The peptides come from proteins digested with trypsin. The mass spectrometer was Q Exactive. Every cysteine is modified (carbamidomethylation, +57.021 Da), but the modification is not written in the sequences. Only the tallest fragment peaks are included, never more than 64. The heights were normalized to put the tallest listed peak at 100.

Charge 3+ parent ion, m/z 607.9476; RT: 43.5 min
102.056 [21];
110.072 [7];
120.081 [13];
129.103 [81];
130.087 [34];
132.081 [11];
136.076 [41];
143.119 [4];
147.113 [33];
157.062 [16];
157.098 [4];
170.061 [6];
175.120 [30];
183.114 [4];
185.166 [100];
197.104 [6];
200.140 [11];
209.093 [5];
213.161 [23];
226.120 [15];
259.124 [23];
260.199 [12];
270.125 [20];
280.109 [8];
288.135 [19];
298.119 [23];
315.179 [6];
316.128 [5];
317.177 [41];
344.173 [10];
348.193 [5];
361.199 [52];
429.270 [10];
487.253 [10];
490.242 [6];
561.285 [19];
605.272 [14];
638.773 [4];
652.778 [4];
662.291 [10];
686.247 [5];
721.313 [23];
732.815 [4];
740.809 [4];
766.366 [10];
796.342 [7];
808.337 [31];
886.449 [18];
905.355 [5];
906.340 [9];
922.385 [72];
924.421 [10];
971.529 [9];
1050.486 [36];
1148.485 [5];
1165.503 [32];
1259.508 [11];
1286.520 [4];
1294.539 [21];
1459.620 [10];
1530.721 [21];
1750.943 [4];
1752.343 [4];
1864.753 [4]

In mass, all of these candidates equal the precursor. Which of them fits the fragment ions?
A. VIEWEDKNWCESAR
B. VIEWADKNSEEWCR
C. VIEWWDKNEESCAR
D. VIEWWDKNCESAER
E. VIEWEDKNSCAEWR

E. Totals of matched b and y ions: 8 for A, 4 for B, 4 for C, 4 for D and 12 for E.

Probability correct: 0.99
Peak assignments: 185.17 [a(2)]; 922.39 [y(7)]; 361.20 [y(2)]; 1050.49 [y(8)]; 1165.50 [y(9)]; 808.34 [y(6)]; 175.12 [y(1)]; 298.12 [internal-EW-H2O]; 721.31 [y(5)]; 213.16 [b(2)]; 102.06 [imm E]; 1294.54 [y(10)]; 561.29 [y(4)]; 288.14 [internal-EW-CO]; 344.17 [y(2)-NH3]; 796.34 [y(12)-H2O²⁺]; 490.24 [y(3)]; 1148.49 [y(9)-NH3]; 905.36 [y(7)-NH3]; 316.13 [internal-EW]; 638.77 [y(10)-H2O²⁺]; 740.81 [y(11)²⁺]